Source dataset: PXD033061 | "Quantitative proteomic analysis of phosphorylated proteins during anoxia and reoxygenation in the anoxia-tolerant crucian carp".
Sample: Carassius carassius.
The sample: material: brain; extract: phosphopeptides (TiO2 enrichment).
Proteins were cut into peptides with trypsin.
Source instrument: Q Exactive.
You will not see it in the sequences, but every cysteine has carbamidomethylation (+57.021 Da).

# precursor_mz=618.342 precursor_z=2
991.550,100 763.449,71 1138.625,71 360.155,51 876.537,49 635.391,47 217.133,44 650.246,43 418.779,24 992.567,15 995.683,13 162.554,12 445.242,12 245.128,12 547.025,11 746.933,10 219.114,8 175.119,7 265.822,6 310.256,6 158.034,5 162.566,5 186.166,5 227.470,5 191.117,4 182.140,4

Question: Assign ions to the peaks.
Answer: 175.119 is y1 +R, 635.391 is y5, 763.449 is y6 +Q, 876.537 is y7 +L, 991.550 is y8 +D, 1138.625 is y9 +F, 245.128 is b2 +PF, 360.155 is b3 +D, 217.133 is a2

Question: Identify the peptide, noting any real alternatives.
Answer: {"PFDLQSIIFR": "secure"}

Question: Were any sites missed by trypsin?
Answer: No missed cleavages.

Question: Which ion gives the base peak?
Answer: m/z 991.550 = y8; the last 8 residues (DLQSIIFR), charge 1+.

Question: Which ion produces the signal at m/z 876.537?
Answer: mz=876.537; ion=y7; description=the last 7 residues (LQSIIFR), charge 1+